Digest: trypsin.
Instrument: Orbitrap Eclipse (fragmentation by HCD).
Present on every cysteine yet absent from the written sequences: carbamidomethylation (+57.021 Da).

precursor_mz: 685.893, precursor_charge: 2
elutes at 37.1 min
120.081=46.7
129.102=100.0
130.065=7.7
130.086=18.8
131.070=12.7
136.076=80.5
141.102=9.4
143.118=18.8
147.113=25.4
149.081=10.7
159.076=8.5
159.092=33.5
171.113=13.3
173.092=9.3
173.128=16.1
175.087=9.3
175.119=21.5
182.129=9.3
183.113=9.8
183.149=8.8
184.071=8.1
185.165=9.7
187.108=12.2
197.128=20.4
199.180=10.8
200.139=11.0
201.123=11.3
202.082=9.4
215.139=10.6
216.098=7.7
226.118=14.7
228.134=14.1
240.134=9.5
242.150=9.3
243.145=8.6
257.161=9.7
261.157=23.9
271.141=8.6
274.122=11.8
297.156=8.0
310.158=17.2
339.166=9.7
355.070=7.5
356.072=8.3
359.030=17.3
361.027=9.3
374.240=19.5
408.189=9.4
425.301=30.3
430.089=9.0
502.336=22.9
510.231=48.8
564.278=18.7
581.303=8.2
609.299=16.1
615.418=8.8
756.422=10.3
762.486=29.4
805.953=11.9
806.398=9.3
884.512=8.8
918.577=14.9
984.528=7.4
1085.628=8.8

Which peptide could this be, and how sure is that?
[Gln->pyro-Glu]-QINNGVFIKLNK
Match confidence: 99%

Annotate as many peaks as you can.
F immonium 120.081 | y1-H2O 129.102 | y1-NH3 130.086 | y1 147.113 | a2 197.128 | y2-H2O 243.145 | y2 261.157 | int. NGV 271.141 | b3 339.166 | y3 374.240 | y4 502.336 | b5 510.231 | a6 581.303 | b6 609.299 | y5 615.418 | y6 762.486 | y8 918.577

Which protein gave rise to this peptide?
Large ribosomal subunit protein uL30 (RpL7, P32100), residues 119 to 130.

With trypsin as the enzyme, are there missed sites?
Missed sites: 1, after K9.